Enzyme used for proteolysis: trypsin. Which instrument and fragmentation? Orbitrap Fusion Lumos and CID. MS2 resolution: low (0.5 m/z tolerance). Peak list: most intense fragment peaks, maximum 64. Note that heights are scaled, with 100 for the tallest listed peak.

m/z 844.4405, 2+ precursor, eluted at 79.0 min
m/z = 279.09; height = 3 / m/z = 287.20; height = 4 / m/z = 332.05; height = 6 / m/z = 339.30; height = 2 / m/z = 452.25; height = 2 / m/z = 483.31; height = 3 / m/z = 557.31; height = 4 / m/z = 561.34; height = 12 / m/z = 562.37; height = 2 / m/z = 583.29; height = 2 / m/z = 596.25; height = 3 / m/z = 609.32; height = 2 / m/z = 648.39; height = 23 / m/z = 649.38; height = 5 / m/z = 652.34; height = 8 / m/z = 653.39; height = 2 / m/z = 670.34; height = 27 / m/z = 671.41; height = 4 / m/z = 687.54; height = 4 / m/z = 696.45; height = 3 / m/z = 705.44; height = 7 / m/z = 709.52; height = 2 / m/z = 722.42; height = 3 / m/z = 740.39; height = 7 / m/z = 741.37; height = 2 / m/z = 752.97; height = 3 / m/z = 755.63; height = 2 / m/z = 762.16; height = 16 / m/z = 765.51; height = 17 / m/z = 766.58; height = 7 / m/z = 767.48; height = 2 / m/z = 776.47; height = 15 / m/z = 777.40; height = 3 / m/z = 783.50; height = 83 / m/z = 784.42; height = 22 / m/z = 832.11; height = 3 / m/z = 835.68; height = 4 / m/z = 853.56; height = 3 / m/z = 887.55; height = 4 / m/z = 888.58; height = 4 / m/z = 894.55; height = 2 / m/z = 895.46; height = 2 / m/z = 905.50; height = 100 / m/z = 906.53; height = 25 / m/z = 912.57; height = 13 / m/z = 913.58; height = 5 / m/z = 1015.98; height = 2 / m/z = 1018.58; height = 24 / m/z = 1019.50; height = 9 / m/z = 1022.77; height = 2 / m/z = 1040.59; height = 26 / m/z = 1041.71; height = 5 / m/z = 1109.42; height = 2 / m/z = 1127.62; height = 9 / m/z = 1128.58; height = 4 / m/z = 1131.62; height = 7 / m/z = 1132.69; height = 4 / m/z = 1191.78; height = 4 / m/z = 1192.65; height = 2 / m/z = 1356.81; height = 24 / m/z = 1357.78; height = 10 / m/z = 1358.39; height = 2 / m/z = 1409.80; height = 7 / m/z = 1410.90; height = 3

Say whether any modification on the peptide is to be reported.
No, there is none to report.

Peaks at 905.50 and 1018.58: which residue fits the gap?
Measured gap 113.08 versus residue mass 113.08: a match to leucine or isoleucine (L/I).

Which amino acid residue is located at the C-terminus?
Residue: phenylalanine (F).

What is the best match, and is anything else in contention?
SLMPQLLEQSPNALF
Certainty: 99%

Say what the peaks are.
279.09 is y2 | 557.31 is b5 | 561.34 is y5 | 562.37 is y5 13C | 648.39 is y6 | 649.38 is y6 13C | 652.34 is b6-H2O | 670.34 is b6 | 671.41 is b6 13C | 765.51 is b7-H2O | 776.47 is y7 | 777.40 is y7 13C | 783.50 is b7 | 784.42 is b7 13C | 835.68 is parent-H2O 2+ | 887.55 is y8-H2O | 894.55 is b8-H2O | 905.50 is y8 | 906.53 is y8 13C | 912.57 is b8 | 913.58 is b8 13C | 1018.58 is y9 | 1019.50 is y9 13C | 1040.59 is b9 | 1041.71 is b9 13C | 1127.62 is b10 | 1128.58 is b10 13C | 1131.62 is y10 | 1132.69 is y10 13C | 1356.81 is y12 | 1357.78 is y12 13C | 1409.80 is b13 | 1410.90 is b13 13C

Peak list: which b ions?
b5, b6, b7, b8, b9, b10 and b13.

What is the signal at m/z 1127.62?
The peak at m/z 1127.62 is the ion b10, which here means the first 10 residues (SLMPQLLEQS), charge 1+.

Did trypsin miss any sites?
Zero.